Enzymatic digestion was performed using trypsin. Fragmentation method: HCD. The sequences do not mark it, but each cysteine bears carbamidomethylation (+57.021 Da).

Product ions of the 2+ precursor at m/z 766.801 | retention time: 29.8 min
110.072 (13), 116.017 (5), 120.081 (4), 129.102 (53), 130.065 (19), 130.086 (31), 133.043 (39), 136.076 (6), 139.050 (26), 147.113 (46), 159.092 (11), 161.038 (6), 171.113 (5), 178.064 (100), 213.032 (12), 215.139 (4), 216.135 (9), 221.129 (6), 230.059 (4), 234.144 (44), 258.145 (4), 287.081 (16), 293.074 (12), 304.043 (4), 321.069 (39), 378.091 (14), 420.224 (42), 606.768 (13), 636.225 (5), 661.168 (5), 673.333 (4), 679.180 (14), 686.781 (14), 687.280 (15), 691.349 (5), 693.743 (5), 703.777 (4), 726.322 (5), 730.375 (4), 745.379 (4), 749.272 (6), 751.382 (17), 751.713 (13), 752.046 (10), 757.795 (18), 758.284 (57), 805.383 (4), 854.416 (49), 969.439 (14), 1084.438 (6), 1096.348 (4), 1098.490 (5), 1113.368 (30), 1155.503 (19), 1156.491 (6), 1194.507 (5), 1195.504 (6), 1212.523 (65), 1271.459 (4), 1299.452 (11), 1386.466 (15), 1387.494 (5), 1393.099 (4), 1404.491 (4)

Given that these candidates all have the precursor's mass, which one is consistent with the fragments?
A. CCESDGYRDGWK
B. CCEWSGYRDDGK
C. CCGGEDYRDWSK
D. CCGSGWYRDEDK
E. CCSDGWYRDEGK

It is C, CCGGEDYRDWSK.

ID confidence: 0.99
Explained peaks: {"y10": 1212.523, "precursor-NH3²⁺": 758.284, "y1-H2O": 129.102, "y6": 854.416, "y1": 147.113, "y2": 234.144, "y3": 420.224, "a1": 133.043, "b2": 321.069, "y1-NH3": 130.086, "b9": 1113.368, "y9": 1155.503, "precursor-H2O²⁺": 757.795, "b11": 1386.466, "y11²⁺ isotope": 687.280, "y11²⁺": 686.781, "y7": 969.439, "b3": 378.091, "b6": 679.180, "y10²⁺": 606.768, "a2": 293.074, "b10": 1299.452, "immonium W": 159.092, "y2-H2O": 216.135, "immonium Y": 136.076, "y10-NH3": 1195.504, "y5": 691.349, "y8": 1098.490, "b11²⁺": 693.743, "y10-H2O": 1194.507, "b6-H2O": 661.168, "b9-NH3": 1096.348, "a10": 1271.459, "y5-H2O": 673.333}